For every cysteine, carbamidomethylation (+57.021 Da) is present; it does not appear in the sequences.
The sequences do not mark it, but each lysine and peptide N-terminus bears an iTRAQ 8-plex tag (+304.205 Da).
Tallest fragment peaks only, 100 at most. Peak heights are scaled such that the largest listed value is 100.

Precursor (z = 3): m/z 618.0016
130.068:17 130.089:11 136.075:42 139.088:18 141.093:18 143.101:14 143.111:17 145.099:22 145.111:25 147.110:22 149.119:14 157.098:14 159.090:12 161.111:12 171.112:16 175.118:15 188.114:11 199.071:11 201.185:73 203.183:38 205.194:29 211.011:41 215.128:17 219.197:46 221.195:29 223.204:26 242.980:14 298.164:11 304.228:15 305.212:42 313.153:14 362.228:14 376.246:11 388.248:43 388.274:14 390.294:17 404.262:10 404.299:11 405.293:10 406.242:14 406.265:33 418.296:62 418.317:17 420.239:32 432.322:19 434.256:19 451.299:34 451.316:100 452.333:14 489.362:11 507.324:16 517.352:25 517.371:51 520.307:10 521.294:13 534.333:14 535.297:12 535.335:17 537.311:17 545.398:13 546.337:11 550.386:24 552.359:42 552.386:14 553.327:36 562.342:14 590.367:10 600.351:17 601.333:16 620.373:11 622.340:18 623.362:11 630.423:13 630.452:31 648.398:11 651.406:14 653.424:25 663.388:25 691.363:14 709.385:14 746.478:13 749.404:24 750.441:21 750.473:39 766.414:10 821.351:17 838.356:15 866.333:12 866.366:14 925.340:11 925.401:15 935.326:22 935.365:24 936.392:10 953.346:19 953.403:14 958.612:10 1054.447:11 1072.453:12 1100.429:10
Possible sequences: unassigned

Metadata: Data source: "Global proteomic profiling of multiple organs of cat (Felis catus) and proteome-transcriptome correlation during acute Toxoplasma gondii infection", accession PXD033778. The sample analysed here came from Felis catus. Experimental condition: time: 7 days post-infection. The sample was digested using trypsin. Run on TripleTOF 5600.